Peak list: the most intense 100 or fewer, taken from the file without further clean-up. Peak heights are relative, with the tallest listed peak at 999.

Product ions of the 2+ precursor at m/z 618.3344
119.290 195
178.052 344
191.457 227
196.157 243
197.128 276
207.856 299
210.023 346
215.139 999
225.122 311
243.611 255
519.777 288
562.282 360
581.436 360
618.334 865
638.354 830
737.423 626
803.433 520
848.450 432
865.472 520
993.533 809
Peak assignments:
638.354: y5+
737.423: y6+
865.472: y7+
993.533: y9+
848.450: y7-NH3+
225.122: b2-H2O+
215.139: a2+
618.334: prec++
Leading candidate: ELGAQVYQVTK
ID confidence: 0.90
Modified residues: none
Error: -1.2 ppm
Intensity explained: 59%
Backbone bonds with an ion: 4 of 10
Source protein: RNA helicase (Rs1, Q7JQN4)
Location: 240-250
Organism: Drosophila melanogaster
Measured neutral mass: 1234.654 Da
Residues the ladder does not order: E1-L2, G3-A4, Y7-K11

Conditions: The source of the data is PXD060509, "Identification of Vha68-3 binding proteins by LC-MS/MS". In terms of species, the sample is from Drosophila melanogaster. HA-tag immunoprecipitation from transfected S2 cells; SDS-PAGE, in-gel trypsin digestion, StageTip desalting; Easy-nLC 1200 C18 nanoLC, Orbitrap Fusion Lumos DDA with HCD; label-free quantification. Recorded for this sample: strain: S2 cell line; material: cells; extract: anti-HA immunoprecipitate, in-gel digest. Digestion was done with trypsin. The instrument was Orbitrap Fusion Lumos. Fragments with a clear isotope pattern were recalculated as singly charged ions.